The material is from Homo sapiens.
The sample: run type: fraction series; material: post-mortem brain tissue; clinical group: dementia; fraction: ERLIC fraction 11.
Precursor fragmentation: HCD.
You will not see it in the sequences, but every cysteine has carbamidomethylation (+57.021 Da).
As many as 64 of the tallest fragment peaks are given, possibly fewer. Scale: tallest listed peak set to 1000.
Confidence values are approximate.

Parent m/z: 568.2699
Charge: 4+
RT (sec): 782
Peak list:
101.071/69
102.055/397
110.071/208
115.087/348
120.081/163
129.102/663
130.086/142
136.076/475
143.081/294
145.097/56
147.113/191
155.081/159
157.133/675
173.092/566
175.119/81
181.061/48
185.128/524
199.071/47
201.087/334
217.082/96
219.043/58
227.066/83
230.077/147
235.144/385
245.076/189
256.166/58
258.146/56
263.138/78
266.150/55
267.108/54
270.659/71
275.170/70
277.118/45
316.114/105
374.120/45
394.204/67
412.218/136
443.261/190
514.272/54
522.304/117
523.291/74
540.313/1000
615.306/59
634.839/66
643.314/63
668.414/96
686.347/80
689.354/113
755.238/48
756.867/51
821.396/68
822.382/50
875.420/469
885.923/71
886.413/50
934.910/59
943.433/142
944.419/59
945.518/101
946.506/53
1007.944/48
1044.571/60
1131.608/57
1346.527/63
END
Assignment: IAAEN(deam)EEDEHSVNYKPPAQK (99%)
Modifications: deamidation on N5 | Calculated mass: 2269.0499 Da | Mass error: +0.3 ppm | Matched intensity: 74% | Order not fixed by the main ion series: I1-A2, D8-E9, N13-Y14, P17-A18
Assigned peaks: 540.31 [y5] | 157.13 [a2] | 129.10 [y1-H2O] | 173.09 [int(AE-CO)] | 185.13 [b2] | 136.08 [immonium Y] | 102.06 [immonium E] | 115.09 [int(AA-CO)] | 201.09 [int(AE)] | 143.08 [int(AA)] | 110.07 [immonium H] | 147.11 [y1] | 443.26 [y4] | 245.08 [int(EN(deam))] | 943.43 [y16++] | 130.09 [y1-NH3] | 316.11 [int(AEN(deam))] | 945.52 [y8] | 668.41 [y6] | 217.08 [int(EN(deam)-CO)] | 227.07 [int(EN(deam)-H2O)] | 523.29 [y5-NH3] | 885.92 [y15++] | 270.66 [y5++] | 275.17 [y2] | 101.07 [immonium Q] | 821.40 [y14++] | 634.84 [y11++] | 1044.57 [y9] | 934.91 [y16-NH3++] | 256.17 [b3] | 1131.61 [y10] | 258.15 [y2-NH3] | 266.15 [int(PPA)] | 267.11 [int(EH)] | 756.87 [y13++] | 1007.94 [y17++] | 374.12 [int(EN(deam)E)]